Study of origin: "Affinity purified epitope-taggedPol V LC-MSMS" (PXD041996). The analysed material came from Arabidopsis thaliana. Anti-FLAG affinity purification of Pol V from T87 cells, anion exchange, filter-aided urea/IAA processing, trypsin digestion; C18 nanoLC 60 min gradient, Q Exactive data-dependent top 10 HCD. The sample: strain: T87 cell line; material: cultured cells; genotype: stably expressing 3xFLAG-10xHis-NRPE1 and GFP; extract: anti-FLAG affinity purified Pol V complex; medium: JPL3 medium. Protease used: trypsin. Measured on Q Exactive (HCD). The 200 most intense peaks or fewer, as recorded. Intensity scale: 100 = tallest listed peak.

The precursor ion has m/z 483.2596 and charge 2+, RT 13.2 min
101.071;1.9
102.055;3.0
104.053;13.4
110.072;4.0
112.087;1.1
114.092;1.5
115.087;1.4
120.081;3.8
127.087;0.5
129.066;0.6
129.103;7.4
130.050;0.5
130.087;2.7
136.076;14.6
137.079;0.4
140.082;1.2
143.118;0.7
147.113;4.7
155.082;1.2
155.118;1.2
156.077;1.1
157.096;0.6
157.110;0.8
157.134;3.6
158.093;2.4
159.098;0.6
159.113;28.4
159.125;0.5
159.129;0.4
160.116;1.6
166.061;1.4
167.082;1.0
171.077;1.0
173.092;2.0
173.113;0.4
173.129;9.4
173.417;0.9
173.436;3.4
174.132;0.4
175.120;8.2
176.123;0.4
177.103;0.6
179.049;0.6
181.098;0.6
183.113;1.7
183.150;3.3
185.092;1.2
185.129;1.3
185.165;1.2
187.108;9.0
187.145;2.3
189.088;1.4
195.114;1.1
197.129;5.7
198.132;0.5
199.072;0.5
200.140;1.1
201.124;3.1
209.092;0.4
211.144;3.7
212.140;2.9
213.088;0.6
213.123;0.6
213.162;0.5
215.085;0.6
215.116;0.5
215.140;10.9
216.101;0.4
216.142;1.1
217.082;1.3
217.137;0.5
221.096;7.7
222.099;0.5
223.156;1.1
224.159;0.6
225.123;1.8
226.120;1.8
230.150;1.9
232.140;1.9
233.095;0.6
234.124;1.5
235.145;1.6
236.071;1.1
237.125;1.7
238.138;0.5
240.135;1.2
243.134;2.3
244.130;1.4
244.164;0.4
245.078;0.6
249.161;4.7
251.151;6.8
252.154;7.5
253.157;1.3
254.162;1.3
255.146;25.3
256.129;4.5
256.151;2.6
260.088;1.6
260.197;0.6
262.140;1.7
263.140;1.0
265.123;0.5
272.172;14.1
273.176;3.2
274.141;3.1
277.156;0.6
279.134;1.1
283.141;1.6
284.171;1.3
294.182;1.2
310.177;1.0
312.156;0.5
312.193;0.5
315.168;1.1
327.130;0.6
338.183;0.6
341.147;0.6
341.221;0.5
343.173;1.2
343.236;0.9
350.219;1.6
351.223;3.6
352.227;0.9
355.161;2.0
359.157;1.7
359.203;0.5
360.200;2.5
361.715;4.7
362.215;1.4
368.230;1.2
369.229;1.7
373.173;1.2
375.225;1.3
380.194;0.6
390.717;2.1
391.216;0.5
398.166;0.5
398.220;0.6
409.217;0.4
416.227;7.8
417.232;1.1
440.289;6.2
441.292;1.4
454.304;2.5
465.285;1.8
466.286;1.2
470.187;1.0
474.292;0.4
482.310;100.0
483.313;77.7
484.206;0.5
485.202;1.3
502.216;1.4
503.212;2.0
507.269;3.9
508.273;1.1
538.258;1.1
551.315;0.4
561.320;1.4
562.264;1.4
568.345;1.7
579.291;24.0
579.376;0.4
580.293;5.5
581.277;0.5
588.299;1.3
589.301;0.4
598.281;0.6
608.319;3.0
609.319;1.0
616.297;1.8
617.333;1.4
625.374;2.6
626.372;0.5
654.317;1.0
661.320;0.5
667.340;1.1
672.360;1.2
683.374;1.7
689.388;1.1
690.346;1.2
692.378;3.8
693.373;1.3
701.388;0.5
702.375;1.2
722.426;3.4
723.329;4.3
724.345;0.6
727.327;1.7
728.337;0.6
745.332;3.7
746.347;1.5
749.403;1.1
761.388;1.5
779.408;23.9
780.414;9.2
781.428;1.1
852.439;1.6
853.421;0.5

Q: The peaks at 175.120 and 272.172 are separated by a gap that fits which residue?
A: The gap equals 97.052 and corresponds to proline (P), which has a residue mass of 97.053.

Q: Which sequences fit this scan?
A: SVSIYGSPR, high

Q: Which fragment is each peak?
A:
159.113  a2
255.146  y2-17
579.291  y5
779.408  y7
136.076  Imm-Y
272.172  y2
173.129  internal SI-28
780.414  y7 M+1
187.108  b2
175.120  y1
416.227  y4
580.293  y5 M+1
249.161  internal IY-28
256.129  b3-18
692.378  y6
273.176  y2 M+1
274.141  b3
201.124  internal SI
256.151  y2-17 M+1
158.093  y1-17
183.113  internal SI-18
160.116  a2 M+1
562.264  y5-17
254.162  y2-18
185.092  internal SP
417.232  y4 M+1
112.087  Imm-R-17
167.082  internal SP-18
157.110  y1-18
398.220  y4-18
157.096  internal SP-28
277.156  internal IY
159.098  y1-17 M+1
359.203  y3
174.132  internal SI-28 M+1
137.079  Imm-Y M+1
176.123  y1 M+1